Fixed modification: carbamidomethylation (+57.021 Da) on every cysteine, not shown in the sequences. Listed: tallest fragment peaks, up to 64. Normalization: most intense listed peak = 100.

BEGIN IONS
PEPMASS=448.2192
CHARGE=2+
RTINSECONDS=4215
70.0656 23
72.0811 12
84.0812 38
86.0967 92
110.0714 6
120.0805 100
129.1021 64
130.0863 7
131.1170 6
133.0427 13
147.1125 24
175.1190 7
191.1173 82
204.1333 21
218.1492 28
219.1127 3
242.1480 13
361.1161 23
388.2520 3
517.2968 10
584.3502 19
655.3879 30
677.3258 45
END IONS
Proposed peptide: AFCEAIGK [0.75]; AFCEALGK [0.25]
Leucine and isoleucine cannot be told apart here.
Labelled peaks, assuming the first:
- 84.08: immonium K-NH3
- 86.10: immonium L/I
- 120.08: immonium F
- 129.10: y1-H2O
- 130.09: y1-NH3
- 133.04: immonium C(cam)
- 147.11: y1
- 191.12: a2
- 204.13: y2
- 219.11: b2
- 242.15: internal AIG
- 361.12: internal CEA
- 388.25: y4
- 517.30: y5
- 677.33: y6

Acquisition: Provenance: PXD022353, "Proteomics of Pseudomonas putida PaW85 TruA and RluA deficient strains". The origin of the sample is Pseudomonas putida KT2440. Experimental condition: strain: PaW85 (KT2440 isogenic); material: whole cells; genotype: wild type; medium: M9 glucose + casamino acids; time: mid-log phase. Proteins were subjected to digestion with trypsin. Spectra from LTQ Orbitrap XL.